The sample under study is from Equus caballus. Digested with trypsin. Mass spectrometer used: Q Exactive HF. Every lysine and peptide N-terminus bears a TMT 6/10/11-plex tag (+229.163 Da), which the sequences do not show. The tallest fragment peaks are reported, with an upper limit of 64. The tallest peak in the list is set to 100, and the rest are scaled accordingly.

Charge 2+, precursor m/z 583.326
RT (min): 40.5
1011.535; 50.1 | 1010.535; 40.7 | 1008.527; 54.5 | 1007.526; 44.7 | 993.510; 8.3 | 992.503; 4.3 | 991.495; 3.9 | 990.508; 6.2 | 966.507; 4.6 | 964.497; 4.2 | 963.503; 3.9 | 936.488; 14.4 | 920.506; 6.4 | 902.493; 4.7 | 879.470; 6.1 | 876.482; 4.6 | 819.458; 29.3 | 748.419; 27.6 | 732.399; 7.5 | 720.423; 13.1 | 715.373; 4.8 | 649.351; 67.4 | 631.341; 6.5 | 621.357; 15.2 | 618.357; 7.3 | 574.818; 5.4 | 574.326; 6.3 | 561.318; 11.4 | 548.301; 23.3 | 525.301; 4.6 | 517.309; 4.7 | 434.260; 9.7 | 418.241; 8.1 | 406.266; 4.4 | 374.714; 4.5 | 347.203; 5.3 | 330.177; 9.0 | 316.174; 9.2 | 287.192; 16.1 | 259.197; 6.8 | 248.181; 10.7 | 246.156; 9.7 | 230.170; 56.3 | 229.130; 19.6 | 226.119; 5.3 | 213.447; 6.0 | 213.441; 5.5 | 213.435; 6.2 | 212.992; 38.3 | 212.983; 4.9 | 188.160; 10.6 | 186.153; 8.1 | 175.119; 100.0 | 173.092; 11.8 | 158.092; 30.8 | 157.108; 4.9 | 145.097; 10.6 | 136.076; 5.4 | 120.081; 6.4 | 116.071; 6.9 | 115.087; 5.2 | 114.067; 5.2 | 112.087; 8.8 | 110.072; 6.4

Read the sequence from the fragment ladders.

In neutral form, the 2+ precursor at m/z 583.326 has a mass of 1164.637 Da.

For the y series, read from the C-terminus and start from water plus a proton (19.018):
y1 175.119: +156.101 = R
y2 246.156: +71.037 = A
y3 347.203: +101.047 = T
y4 418.241: +71.038 = A
y5 517.309: +99.068 = V
y6 618.357: +101.048 = T
y7 732.399: +114.042 = N
y8 879.470: +147.071 = F
End of the y ladder to MH+: 286.17 = G with the terminal +229.16

b ladder, read from the N-terminal end, beginning with a proton (1.007):
b1 287.192: +286.185 = G with the terminal +229.16
b2 434.260: +147.068 = F
b3 548.301: +114.041 = N
b4 649.351: +101.050 = T
b5 748.419: +99.068 = V
b6 819.458: +71.039 = A
b7 920.506: +101.048 = T
The whole peptide (MH+ - H2O) lies 227.13 above the last b ion, matching perhaps A + R, or L/I + N, or Q + V (order unknown)

Result: GFNTVATAR, 1164.645 Da (calculated).

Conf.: 0.99
Fragment assignments:
175.119  y1
649.351  b4
230.170  cleaved tag
158.092  y1-NH3
819.458  b6
748.419  b5
548.301  b3
229.130  y2-NH3
287.192  b1
621.357  a4
720.423  a5
173.092  int. AT
145.097  int. AT-CO
246.156  y2
434.260  b2
330.177  y3-NH3
112.087  Imm-R-NH3
418.241  y4
732.399  y7
618.357  y6
259.197  a1
631.341  b4-H2O
920.506  b7
120.081  Imm-F
574.326  parent-H2O^2+
879.470  y8
574.818  parent-NH3^2+
347.203  y3
157.108  y1-H2O
715.373  y7-NH3
517.309  y5
902.493  b7-H2O
406.266  a2